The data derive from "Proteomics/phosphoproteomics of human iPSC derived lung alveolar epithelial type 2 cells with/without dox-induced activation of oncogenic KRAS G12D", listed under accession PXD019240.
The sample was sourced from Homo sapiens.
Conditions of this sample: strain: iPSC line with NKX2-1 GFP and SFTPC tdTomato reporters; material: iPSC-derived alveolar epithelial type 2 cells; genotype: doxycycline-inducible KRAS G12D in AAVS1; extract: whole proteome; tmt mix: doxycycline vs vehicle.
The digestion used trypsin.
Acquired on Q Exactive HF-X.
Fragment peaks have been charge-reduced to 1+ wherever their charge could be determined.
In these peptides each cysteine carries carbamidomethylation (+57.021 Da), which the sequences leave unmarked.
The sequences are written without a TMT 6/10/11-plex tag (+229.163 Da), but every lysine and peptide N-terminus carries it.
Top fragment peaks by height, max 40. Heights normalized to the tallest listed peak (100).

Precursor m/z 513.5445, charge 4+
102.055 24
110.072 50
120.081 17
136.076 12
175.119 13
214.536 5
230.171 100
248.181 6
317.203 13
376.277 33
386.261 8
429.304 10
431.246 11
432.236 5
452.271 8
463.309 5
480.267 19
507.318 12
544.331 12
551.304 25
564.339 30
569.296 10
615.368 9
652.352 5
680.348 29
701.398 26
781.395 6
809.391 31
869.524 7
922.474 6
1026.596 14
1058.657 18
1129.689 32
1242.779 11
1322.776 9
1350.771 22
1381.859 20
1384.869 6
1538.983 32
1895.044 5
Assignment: SYAEELAKHGMK (confidence 99%)
Mods: only the fixed ones | Theoretical neutral mass: 2050.1490 Da | Precursor error: -0.0 ppm | Intensity explained: 74% | Bonds covered: 11 of 11 | Source protein: Very-long-chain 3-oxoacyl-CoA reductase (HSD17B12, Q53GQ0) | Protein positions: 65-76
Ion assignments: 102.055 (Imm-E), 110.072 (Imm-H), 136.076 (Imm-Y), 230.171 (tag ion), 317.203 (b(1)), 376.277 (y(1)), 429.304 (internal-AK), 452.271 (a(2)), 480.267 (b(2)), 507.318 (y(2)), 551.304 (b(3)), 564.339 (y(3)), 652.352 (a(4)), 680.348 (b(4)), 701.398 (y(4)), 781.395 (a(5)), 809.391 (b(5)), 922.474 (b(6)), 1058.657 (y(5)), 1129.689 (y(6)), 1242.779 (y(7)), 1322.776 (a(8)), 1350.771 (b(8))